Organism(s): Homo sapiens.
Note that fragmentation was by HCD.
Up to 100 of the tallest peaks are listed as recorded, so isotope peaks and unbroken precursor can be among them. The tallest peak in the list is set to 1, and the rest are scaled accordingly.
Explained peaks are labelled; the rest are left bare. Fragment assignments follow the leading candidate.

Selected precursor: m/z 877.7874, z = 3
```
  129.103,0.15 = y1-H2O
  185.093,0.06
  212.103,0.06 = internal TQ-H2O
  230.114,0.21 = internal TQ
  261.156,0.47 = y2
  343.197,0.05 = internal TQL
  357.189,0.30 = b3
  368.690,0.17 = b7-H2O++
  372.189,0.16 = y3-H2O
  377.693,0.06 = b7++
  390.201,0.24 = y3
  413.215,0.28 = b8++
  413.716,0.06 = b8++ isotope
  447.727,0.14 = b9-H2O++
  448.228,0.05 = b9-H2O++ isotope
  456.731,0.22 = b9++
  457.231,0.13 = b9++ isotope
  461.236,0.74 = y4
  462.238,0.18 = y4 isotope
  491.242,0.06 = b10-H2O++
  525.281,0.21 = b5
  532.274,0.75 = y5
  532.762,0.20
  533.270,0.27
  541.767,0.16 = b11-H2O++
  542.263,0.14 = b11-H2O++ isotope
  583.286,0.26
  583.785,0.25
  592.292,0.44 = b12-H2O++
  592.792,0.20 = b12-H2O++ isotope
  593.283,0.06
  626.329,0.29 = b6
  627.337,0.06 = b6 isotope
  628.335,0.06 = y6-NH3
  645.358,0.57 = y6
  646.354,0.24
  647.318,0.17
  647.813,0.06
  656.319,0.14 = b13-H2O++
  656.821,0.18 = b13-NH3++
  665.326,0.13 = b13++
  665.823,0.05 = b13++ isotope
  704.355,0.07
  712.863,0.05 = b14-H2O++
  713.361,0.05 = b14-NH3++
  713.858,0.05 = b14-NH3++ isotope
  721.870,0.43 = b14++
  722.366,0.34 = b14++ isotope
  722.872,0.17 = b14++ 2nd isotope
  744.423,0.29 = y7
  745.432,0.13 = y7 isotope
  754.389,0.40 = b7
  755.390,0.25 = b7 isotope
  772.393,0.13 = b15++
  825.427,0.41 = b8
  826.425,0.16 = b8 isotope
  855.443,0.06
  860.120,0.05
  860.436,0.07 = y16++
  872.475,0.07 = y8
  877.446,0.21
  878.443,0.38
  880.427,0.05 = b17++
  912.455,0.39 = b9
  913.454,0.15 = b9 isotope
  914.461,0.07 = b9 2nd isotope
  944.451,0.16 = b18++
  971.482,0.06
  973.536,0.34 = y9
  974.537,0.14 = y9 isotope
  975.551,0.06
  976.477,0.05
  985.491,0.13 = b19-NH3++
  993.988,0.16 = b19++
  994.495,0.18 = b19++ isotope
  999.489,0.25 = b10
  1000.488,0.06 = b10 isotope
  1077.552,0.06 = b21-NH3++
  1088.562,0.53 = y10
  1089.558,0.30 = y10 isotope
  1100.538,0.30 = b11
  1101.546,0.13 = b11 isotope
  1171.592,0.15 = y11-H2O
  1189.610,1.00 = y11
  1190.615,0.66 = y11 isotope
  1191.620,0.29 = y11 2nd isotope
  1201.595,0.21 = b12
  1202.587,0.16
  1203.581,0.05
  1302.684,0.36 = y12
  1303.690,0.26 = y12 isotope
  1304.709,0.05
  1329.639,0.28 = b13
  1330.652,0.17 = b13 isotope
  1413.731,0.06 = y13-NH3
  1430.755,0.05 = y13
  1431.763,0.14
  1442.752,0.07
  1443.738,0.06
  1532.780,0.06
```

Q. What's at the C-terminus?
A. Lysine, i.e. K.

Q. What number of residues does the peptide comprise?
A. The peptide has 25 residues.

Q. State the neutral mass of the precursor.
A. Result 2630.340 Da; calc: (m/z − 1.00728) × 3.

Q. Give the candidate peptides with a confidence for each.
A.
1. REAPATQASSTTQLTDTQVLAAENK	0.99

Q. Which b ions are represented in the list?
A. b3, b5, b6, b7, b8, b9, b10, b11, b12, b13, b14, b15, b17, b18 and b19.